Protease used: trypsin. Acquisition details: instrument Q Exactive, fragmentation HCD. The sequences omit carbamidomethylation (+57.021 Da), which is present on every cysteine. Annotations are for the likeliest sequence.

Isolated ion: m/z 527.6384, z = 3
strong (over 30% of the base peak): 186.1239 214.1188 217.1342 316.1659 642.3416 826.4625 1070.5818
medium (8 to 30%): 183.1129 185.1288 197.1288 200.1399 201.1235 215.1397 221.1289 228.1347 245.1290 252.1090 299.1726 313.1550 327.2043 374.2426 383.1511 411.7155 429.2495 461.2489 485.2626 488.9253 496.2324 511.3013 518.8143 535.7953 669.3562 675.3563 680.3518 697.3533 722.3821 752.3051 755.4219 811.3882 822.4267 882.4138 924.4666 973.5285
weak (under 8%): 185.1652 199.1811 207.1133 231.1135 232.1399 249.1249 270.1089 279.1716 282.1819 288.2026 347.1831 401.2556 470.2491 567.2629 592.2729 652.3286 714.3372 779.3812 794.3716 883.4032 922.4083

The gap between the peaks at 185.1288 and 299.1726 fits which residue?
The peaks are 114.0438 apart, matching asparagine (N) with residue mass 114.0429.

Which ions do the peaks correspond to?
374.24 [y(3)+ +NLK]; 511.30 [y(4)+ +H]; 642.34 [y(5)+ +M]; 755.42 [y(6)+ +L]; 826.46 [y(7)+ +A]; 973.53 [y(8)+ +F]; 1070.58 [y(9)+ +P]; 535.80 [y(9)++]; 185.13 [b(2)+ +AI]; 299.17 [b(3)+ +N]; 316.17 [internal PFA]; 327.20 [internal INV]; 383.15 [internal MHN]; 429.25 [internal IPFA]; 496.23 [internal LMHN]; 697.35 [internal PFALMH]

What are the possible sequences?
AINVIPFALMHNLK
Match probability: 0.99

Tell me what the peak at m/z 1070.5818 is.
m/z 1070.5818 is labelled y(9)+, which refers to the last 9 residues (PFALMHNLK), charge 1+.

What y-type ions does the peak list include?
y3, y4, y5, y6, y7, y8 and y9.

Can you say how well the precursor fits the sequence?
theoretical_mz=527.6376; error=+1.6 ppm.

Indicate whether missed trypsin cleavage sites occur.
Zero.